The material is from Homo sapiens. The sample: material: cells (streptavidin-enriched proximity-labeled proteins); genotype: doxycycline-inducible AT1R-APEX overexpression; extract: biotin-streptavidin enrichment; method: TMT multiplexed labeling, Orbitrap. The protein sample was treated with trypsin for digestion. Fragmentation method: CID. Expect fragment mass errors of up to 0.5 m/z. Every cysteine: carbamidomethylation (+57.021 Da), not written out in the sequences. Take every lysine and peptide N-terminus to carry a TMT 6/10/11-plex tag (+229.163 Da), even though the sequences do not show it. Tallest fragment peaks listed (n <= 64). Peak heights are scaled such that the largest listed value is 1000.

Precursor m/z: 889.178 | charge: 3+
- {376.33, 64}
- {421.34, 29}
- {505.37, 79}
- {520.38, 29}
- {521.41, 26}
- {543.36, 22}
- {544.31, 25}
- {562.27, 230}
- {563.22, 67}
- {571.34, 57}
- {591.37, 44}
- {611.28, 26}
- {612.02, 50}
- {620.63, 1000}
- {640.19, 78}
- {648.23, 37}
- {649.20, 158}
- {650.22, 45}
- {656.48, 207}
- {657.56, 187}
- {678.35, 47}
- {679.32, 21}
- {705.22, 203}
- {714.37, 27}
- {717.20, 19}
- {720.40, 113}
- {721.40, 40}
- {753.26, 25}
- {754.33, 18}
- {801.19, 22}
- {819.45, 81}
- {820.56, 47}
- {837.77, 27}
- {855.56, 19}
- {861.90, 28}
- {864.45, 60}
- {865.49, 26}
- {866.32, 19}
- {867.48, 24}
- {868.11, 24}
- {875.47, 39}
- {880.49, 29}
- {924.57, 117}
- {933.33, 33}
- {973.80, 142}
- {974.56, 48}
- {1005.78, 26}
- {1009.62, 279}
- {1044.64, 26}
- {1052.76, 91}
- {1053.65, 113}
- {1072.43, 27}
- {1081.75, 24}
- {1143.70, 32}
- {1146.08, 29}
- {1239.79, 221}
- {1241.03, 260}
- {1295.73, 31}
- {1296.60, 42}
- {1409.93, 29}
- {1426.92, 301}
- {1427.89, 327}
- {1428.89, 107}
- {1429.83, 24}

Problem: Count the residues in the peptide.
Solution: It contains 21 residues.

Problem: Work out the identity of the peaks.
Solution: y10^2+ at 620.63, b11 isotope at 1427.89, b11 at 1426.92, y3 at 562.27, y10 at 1239.79, b4 at 656.48, y4 or b10-17^2+ at 649.20, b16^2+ at 973.80, y5 at 720.40, b18^2+ at 1052.76, y6 at 819.45, y2 at 505.37, y3 isotope at 563.22, y1 at 376.33, y6 isotope at 820.56, y5 isotope at 721.40, b10-18 at 1295.73, y17^2+ at 1005.78, y3-18 at 544.31, b3 at 543.36

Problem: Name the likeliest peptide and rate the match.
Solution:
#1 ISLLPNDEDSLPPLLVASGEK (prob. 0.99)

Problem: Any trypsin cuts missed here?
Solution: None present.

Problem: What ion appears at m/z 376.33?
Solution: What appears at m/z 376.33 is y1, namely the last residue (K), charge 1+.

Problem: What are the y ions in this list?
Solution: y1, y2, y3, y5, y6, y10 and y17.